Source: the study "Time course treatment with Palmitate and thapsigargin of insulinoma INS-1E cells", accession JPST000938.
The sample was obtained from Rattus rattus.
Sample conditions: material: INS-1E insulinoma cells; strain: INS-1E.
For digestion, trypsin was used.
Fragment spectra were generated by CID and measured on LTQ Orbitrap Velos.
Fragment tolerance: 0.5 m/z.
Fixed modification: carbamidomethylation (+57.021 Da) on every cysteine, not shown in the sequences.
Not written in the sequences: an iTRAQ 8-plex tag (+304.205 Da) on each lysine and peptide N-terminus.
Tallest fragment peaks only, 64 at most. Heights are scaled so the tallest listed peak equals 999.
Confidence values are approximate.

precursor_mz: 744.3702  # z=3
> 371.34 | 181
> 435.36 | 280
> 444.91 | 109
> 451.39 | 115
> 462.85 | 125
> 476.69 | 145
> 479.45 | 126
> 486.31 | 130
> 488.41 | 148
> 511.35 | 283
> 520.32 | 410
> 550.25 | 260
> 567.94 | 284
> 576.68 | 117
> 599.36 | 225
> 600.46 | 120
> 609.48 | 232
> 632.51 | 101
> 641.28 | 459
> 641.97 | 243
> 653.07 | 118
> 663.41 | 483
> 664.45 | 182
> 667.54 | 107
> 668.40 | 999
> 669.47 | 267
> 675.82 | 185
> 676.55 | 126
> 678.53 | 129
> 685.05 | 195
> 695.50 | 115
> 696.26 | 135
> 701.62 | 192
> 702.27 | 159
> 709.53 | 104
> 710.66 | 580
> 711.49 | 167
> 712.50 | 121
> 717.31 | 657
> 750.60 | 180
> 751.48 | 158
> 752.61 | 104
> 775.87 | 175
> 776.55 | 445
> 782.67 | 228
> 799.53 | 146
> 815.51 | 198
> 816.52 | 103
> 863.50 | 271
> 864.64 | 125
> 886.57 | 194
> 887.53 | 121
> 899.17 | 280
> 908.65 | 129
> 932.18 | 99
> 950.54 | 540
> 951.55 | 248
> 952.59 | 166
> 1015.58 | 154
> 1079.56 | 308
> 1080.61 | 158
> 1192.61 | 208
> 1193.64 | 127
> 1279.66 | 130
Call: TFDM[+15.9949]HSLESSLIDIM[+15.9949]R [very high]
Elemental formula: C88[13C]7H155N24[15N]O32S2 | Monoisotopic mass: 2230.0917 Da | Mass error: -1.3 ppm | Share of listed intensity explained: 52% | Cleavages seen: 11 of 15 | Source protein: Cytoplasmic polyadenylation element binding protein 4 (Cpeb4, A0A0G2K3Y6) | Residues: 380-395
Fragment ions:
y(3)+: 435.36
b(6)++: 520.32
y(4)+: 550.25
b(8)-H2O++: 632.51
b(8)++: 641.28
y(5)+: 663.41
y(5)+ isotope: 664.45
b(3)+: 668.40
b(3)+ isotope: 669.47
b(9)-H2O++: 675.82
b(9)++: 685.05
b(11)-H2O++: 775.87
y(6)+: 776.55
y(13)++: 782.67
b(4)+: 815.51
b(4)+ isotope: 816.52
y(7)+: 863.50
y(7)+ isotope: 864.64
b(13)++: 899.17
y(8)+: 950.54
y(8)+ isotope: 951.55
y(9)+: 1079.56
y(9)+ isotope: 1080.61
y(10)+: 1192.61
y(10)+ isotope: 1193.64
y(11)+: 1279.66